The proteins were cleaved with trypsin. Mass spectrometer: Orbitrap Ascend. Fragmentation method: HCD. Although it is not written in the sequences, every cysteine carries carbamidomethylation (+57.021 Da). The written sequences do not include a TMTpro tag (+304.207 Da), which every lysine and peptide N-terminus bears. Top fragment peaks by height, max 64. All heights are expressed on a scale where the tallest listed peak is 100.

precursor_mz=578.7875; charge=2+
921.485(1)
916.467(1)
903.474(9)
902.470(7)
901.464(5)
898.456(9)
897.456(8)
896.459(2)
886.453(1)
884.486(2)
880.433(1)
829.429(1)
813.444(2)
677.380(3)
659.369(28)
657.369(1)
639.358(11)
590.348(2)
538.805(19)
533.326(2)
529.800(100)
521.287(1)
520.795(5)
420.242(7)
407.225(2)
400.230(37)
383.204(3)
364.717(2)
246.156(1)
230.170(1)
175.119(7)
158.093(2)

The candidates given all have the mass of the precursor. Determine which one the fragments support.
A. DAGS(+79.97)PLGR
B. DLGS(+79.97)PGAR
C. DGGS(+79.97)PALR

Candidate B. In terms of matched b and y ions, the counts are 2 for A, 6 for B and 2 for C.

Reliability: almost certain
Peak labels:
mz,ion
158.093,y1-NH3
175.119,y1
246.156,y2
383.204,y4-NH3
400.230,y4
420.242,b1
529.800,p-H3PO4²⁺
533.326,b2
590.348,b3
639.358,y7-H3PO4
659.369,b4-H3PO4
813.444,b6-H3PO4
884.486,b7-H3PO4